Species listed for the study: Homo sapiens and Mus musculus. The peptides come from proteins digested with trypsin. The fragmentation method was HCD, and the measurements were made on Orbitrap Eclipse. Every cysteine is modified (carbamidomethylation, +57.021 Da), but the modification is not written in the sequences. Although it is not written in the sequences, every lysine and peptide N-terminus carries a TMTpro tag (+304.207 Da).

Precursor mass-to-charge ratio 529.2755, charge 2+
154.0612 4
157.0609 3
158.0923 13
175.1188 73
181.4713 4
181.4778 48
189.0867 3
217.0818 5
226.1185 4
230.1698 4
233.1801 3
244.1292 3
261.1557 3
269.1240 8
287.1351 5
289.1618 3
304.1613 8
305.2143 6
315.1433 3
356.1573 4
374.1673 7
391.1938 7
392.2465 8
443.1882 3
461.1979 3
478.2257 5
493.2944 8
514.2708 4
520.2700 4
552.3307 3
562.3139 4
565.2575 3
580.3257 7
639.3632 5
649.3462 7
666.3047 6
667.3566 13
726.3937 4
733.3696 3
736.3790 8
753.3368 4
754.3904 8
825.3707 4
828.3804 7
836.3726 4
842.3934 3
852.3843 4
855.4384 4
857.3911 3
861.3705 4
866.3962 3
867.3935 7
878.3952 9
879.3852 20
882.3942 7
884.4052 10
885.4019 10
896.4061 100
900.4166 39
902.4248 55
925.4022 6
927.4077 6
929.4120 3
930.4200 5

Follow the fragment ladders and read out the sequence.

With m/z 529.2755 and charge 2+, the precursor has a neutral mass of 1056.536 Da.

y series read C-terminus first; origin at water plus a proton (19.018):
y1 175.1188: +156.1010 = R
y2 304.1613: +129.0425 = E
y3 391.1938: +87.0325 = S
y4 478.2257: +87.0319 = S
y5 565.2575: +87.0318 = S
y6 666.3047: +101.0472 = T
The gap from the last y ion to the whole peptide (MH+) is 391.24, which corresponds to S with the terminal +304.21

Take a proton (1.007) as the start and read the b series from the N-terminus:
b1 392.2465: +391.2392 = S with the terminal +304.21
b2 493.2944: +101.0479 = T
b3 580.3257: +87.0313 = S
b4 667.3566: +87.0309 = S
b5 754.3904: +87.0338 = S
From the final b ion to the full peptide (MH+, water subtracted): 285.14 = maybe E + R, or V + W; order not shown

Assigned peptide STSSSER, theoretical mass 1056.537 Da.

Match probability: 0.99
Assigned peaks: 175.1188 y1 +R, 304.1613 y2 +E, 391.1938 y3 +S, 478.2257 y4 +S, 565.2575 y5 +S, 666.3047 y6 +T, 392.2465 b1 +S, 493.2944 b2 +T, 580.3257 b3 +S, 667.3566 b4 +S, 754.3904 b5 +S, 158.0923 y1-NH3, 287.1351 y2-NH3, 374.1673 y3-NH3, 461.1979 y4-NH3, 562.3139 b3-H2O, 649.3462 b4-H2O, 736.3790 b5-H2O, 552.3307 a3, 639.3632 a4, 726.3937 a5, 520.2700 precursor-H2O 2+, 305.2143 tag ion